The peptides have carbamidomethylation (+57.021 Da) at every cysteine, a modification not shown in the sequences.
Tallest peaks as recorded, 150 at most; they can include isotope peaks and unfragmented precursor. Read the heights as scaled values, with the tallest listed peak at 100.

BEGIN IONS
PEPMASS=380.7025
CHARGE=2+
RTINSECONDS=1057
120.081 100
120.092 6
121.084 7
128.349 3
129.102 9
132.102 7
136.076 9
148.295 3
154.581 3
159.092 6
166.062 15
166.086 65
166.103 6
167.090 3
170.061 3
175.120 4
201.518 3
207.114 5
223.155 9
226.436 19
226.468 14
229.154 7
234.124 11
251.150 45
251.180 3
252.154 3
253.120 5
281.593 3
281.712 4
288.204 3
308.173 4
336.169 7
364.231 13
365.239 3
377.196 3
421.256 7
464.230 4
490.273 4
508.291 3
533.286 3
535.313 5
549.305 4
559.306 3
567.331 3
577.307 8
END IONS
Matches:
  IHIGSSF, 95%
Modified residues: none; Calculated monoisotopic mass: 759.3915 Da; Error: -1.4 ppm; Bonds covered: 5 of 6; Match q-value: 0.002; From protein: Carboxypeptidase B2 (CPB2, Q96IY4); Position in protein: 147-153; Taxon: Homo sapiens; Neutral mass: 759.390 Da; Peptide ends: one end was not made by the enzyme
Fragment assignments: 120.081 imm. F | 166.086 y1 | 251.150 b2 | 364.231 b3 | 223.155 a2 | 577.307 b6-H2O | 421.256 b4 | 121.084 imm. F+i | 253.120 y2 | 490.273 b5-H2O | 308.173 internal HIG | 508.291 b5 | 167.090 y1+i | 252.154 b2+i

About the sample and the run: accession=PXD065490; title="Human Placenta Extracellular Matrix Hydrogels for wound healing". Species of origin: Homo sapiens. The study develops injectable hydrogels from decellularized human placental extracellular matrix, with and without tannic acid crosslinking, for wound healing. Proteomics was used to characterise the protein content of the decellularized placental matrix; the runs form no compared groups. Experimental condition: material: decellularized placental extracellular matrix. Proteolytic enzyme: trypsin. Which instrument? Orbitrap Exploris 480.